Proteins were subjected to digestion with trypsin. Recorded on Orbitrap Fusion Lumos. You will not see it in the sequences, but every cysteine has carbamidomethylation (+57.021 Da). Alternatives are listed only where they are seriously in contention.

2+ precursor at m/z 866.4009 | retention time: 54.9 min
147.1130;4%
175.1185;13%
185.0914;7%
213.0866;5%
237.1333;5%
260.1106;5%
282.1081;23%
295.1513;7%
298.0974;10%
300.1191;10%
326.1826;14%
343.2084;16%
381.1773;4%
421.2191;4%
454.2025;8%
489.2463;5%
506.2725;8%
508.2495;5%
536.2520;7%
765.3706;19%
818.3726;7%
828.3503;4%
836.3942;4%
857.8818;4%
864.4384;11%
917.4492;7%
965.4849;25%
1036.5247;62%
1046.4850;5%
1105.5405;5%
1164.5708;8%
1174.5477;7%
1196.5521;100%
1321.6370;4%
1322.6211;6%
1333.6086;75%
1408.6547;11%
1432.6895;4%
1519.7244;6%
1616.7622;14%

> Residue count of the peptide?
It has 15 residues.

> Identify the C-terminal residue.
R, arginine.

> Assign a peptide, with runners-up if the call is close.
- DPSVHCATVCVYPAR, probability 0.99

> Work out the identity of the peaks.
y1 175.1185
y3 343.2084
y4 506.2725
y6 765.3706
y7 864.4384
y8 965.4849
y9 1036.5247
y10 1196.5521
y11 1333.6086
y12 1432.6895
y13 1519.7244
y14 1616.7622
b2 213.0866
b3 300.1191
y3-NH3 326.1826
y4-NH3 489.2463
b3-H2O 282.1081
b4-H2O 381.1773
a2 185.0914
p-NH3++ 857.8818
internal VH 237.1333
internal HC 298.0974
internal PSVH 421.2191

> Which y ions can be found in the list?
y1, y3, y4, y6, y7, y8, y9, y10, y11, y12, y13 and y14.